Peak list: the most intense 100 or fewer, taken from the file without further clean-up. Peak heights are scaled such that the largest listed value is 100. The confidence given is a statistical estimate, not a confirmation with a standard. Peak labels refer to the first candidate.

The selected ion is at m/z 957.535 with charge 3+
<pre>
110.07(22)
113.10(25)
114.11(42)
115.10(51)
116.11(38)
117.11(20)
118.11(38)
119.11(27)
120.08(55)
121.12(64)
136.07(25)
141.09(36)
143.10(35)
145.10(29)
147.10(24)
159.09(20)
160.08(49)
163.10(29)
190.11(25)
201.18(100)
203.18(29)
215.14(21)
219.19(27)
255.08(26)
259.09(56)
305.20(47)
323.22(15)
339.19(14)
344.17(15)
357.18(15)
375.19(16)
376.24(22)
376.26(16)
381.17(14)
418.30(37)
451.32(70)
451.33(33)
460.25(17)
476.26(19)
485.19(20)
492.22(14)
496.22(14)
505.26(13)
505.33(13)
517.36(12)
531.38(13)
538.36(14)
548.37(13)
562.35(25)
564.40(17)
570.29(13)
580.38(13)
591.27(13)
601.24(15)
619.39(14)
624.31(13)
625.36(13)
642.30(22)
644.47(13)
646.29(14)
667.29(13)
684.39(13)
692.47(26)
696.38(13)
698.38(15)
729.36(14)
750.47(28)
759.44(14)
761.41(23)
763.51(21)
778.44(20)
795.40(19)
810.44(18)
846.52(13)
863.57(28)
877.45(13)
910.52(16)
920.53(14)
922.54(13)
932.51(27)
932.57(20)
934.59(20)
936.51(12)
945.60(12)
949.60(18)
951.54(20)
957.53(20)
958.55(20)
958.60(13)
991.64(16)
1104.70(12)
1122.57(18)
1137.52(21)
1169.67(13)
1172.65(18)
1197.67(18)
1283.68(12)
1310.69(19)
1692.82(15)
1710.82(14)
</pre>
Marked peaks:
| m/z | ion |
|---|---|
| 113.10 | reporter ion |
| 114.11 | reporter ion |
| 115.10 | reporter ion |
| 116.11 | reporter ion |
| 117.11 | reporter ion |
| 118.11 | reporter ion |
| 119.11 | reporter ion |
| 121.12 | reporter ion |
| 159.09 | imm(W) |
| 418.30 | b1 |
| 451.32 | y1 |
| 562.35 | y2-NH3 |
| 692.47 | y3 |
| 696.38 | b3 |
| 763.51 | y4 |
| 810.44 | b4 |
| 932.57 | y5-NH3 |
| 949.60 | y5 |
| 951.54 | precursor-H2O 3+ |
| 957.53 | precursor 3+ |
| 1692.82 | b12-NH3 |
Proposed sequence: (itraq8)-IYDNVFDANHDTLVWALQK(itraq8)
Conf.: 90%
Other candidates: none
Molecular formula: C118[13C]14H200N32[15N]2O37
Calculated mass: 2869.5224 Da
Share of listed intensity explained: 28%
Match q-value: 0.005
Observed mass: 2869.583 Da
Order not shown by the fragments: Y2-D3, V5-V14, L17-Q18

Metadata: Sample from Arachis hypogaea. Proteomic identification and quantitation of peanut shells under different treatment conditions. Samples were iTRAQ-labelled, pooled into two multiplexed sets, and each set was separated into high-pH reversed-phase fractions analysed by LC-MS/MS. Conditions of this sample: run type: fraction series; material: shell; extract: high-pH reversed-phase peptide fraction; itraq channels: mixed treatment conditions. Enzyme used for proteolysis: trypsin. Measured on TripleTOF 5600.